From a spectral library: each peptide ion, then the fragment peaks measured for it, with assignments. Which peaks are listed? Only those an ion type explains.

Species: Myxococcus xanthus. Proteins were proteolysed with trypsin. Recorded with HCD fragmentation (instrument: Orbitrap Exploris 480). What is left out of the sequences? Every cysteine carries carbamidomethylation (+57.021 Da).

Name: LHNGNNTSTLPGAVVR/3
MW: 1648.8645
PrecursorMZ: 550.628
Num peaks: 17
251.1497 7 b_2
274.1870 13 y_2
299.6868 29 y_6(2+)
325.1873 4 internal PGAV
347.1786 8 b_3-H2O
367.6650 6 b_7-NH3(2+)
376.1743 8 b_7(2+)
461.2159 4 b_9-H2O(2+)
501.3121 20 y_5
536.2608 4 b_5
598.3670 100 y_6
650.2996 6 b_6
711.4547 6 y_7
812.4974 10 y_8
899.5320 7 y_9
921.4202 15 b_9-H2O
939.4225 6 b_9
Probability correct: 0.99